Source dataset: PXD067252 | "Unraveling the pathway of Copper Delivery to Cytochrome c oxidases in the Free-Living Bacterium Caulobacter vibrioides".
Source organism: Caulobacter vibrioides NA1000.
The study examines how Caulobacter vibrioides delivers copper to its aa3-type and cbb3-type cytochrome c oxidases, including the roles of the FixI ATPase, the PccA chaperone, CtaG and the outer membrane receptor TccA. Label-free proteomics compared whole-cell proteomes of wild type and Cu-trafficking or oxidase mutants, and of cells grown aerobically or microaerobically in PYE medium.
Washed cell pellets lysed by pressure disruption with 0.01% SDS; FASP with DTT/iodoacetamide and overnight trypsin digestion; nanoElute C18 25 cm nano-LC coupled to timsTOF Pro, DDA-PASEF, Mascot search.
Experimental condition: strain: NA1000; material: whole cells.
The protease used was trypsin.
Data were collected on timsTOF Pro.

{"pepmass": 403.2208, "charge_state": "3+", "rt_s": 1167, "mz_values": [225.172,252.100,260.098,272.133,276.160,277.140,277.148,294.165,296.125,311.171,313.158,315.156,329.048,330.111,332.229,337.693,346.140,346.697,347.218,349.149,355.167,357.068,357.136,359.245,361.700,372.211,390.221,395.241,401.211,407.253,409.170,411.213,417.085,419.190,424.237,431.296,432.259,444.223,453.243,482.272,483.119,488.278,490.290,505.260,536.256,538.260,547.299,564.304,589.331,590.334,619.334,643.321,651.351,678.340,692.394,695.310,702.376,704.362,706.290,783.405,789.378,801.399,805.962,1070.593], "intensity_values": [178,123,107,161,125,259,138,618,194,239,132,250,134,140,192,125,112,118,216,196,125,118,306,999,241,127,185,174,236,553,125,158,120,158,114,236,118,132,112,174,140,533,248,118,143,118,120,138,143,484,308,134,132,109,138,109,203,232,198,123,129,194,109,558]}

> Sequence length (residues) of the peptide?
It contains 10 residues.

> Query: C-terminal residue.
The residue is arginine (R).

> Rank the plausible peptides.
HRLPDTELAR
Estimated confidence: 99%
Other contenders: -

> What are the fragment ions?
359.245 y3 | 488.278 y4 | 589.331 y5 | 704.362 y6 | 801.399 y7 | 401.211 y7(2+) | 1070.593 y9 | 294.165 b2 | 407.253 b3 | 619.334 b5 | 783.405 y7-H2O | 276.160 b2-H2O | 277.140 b2-NH3 | 390.221 b3-NH3 | 702.376 b6-H2O | 482.272 internal RLPD

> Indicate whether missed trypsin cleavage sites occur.
The sequence shows 1: after R2.